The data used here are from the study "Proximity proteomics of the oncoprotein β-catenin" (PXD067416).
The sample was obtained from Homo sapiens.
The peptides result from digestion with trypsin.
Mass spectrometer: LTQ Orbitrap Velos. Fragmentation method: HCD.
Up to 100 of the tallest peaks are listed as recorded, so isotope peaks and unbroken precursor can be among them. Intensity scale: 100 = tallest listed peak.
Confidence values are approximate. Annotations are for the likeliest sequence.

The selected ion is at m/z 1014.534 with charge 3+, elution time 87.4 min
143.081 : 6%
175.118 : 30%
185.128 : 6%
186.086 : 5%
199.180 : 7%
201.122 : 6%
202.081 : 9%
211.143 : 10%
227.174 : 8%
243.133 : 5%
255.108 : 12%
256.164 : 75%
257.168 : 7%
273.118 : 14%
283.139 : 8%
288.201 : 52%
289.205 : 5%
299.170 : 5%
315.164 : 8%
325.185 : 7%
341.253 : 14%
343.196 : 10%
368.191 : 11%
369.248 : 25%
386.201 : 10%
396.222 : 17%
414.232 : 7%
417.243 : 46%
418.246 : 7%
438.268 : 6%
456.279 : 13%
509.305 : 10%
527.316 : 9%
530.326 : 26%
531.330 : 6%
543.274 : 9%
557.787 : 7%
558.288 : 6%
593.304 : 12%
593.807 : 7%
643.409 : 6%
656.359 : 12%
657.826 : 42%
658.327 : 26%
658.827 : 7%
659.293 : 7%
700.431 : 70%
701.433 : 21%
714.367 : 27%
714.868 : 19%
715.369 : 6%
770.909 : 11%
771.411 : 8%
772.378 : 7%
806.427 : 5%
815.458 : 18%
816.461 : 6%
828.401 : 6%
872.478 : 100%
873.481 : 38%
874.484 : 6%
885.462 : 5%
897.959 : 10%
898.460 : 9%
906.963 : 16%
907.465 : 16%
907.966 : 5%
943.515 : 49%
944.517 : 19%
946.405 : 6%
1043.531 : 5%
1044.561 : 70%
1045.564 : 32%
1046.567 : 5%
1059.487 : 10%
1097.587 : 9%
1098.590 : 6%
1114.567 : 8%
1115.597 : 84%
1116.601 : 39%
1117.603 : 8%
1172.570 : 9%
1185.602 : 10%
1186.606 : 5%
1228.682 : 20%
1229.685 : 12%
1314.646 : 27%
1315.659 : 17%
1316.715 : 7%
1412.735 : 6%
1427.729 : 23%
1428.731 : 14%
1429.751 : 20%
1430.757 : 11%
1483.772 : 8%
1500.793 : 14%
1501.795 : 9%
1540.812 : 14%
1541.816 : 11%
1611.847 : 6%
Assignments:
  175.118 y1
  288.201 y2
  417.243 y3
  530.326 y4
  643.409 y5
  700.431 y6
  815.458 y7
  872.478 y8
  943.515 y9
  1044.561 y10
  1115.597 y11
  1228.682 y12
  1429.751 y14
  1500.793 y15
  143.081 b2
  256.164 b3
  369.248 b4
  456.279 b5
  527.316 b6
  656.359 b7
  828.401 b9
  1043.531 b11
  1114.567 b12
  557.787 b12++
  1185.602 b13
  593.304 b13++
  1314.646 b14
  657.826 b14++
  1427.729 b15
  714.367 b15++
  1540.812 b16
  770.909 b16++
  1611.847 b17
  806.427 b17++
  906.963 b19++
  1097.587 y11-H2O
  1412.735 y14-NH3
  1483.772 y15-NH3
  438.268 b5-H2O
  509.305 b6-H2O
  897.959 b19-H2O++
  341.253 a4
  185.128 AI internal
  186.086 AN internal
  199.180 II-CO internal
  201.122 IS internal
  202.081 NS internal
  227.174 II internal
  243.133 EL internal
  255.108 ANS-H2O internal
  273.118 ANS internal
  299.170 IAN internal
  315.164 NSL internal
  386.201 IANS internal
  257.168 b3 isotope
  289.205 y2 isotope
  418.246 y3 isotope
  531.330 y4 isotope
  558.288 b12++ isotope
  593.807 b13++ isotope
  658.327 b14++ isotope
  658.827 b14++ 2nd isotope
  701.433 y6 isotope
  714.868 b15++ isotope
  715.369 b15++ 2nd isotope
  771.411 b16++ isotope
  816.461 y7 isotope
  873.481 y8 isotope
  874.484 y8 2nd isotope
  898.460 b19-H2O++ isotope
  907.465 b19++ isotope
  907.966 b19++ 2nd isotope
  944.517 y9 isotope
  1045.564 y10 isotope
  1046.567 y10 2nd isotope
  1098.590 y11-H2O isotope
  1116.601 y11 isotope
  1117.603 y11 2nd isotope
  1186.606 b13 isotope
  1229.685 y12 isotope
  1315.659 b14 isotope
  1428.731 b15 isotope
  1430.757 y14 isotope
  1501.795 y15 isotope
  1541.816 b16 isotope
Putative peptide: AAIISAEGDSKAAELIANSLATAGDGLIELR picked at isotope +1 (0.90)
PTMs: none
Molecular formula: C130H222N36O47
Explained intensity: 92%
Cleavages seen: 26 of 30
From protein: Prohibitin 1 (PHB1, P35232)
Organism: Homo sapiens
Observed mass: 3040.580 Da (M+1 peak)